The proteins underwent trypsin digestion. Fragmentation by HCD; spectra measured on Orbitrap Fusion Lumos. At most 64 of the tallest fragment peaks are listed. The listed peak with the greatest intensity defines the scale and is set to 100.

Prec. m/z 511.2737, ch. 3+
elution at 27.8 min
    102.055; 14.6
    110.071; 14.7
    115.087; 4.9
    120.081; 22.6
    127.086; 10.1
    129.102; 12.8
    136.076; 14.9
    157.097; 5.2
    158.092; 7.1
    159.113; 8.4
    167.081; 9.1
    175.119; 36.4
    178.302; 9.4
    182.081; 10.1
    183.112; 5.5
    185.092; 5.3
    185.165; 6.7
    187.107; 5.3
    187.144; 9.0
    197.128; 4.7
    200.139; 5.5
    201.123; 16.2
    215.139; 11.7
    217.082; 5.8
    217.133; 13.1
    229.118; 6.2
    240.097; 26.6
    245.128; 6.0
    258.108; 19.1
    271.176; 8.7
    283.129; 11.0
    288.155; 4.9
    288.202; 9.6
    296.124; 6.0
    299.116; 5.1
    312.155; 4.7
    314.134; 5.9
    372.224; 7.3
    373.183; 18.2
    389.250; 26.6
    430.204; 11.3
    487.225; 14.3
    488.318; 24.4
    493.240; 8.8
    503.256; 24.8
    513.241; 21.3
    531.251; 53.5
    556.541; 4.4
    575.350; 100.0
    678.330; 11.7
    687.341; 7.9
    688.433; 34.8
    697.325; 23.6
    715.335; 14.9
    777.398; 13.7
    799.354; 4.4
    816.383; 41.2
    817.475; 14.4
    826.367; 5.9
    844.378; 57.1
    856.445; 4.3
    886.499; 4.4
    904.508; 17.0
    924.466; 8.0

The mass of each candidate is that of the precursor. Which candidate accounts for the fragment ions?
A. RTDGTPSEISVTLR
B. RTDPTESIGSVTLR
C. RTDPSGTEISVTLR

The peptide is RTDGTPSEISVTLR (A).

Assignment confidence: firm, 99%
Matched peaks: [(102.06, "imm. E"), (157.10, "internal-PS-CO"), (158.09, "y1-NH3"), (159.11, "internal-SV-CO"), (167.08, "internal-PS-H2O"), (175.12, "y1"), (183.11, "internal-IS-H2O"), (185.09, "internal-PS"), (187.11, "internal-SV"), (187.14, "internal-TL-CO"), (197.13, "internal-TL-H2O"), (201.12, "internal-IS"), (215.14, "internal-TL"), (217.08, "internal-TD"), (271.18, "y2-NH3"), (288.16, "internal-SVT"), (288.20, "y2"), (296.12, "internal-PSE-H2O"), (314.13, "internal-PSE"), (372.22, "y3-NH3"), (373.18, "b3"), (389.25, "y3"), (430.20, "b4"), (488.32, "y4"), (503.26, "a5"), (513.24, "b5-H2O"), (531.25, "b5"), (575.35, "y5"), (687.34, "a7"), (688.43, "y6"), (697.33, "b7-H2O"), (715.34, "b7"), (816.38, "a8"), (817.48, "y7"), (826.37, "b8-H2O"), (844.38, "b8"), (886.50, "y8-H2O"), (904.51, "y8")]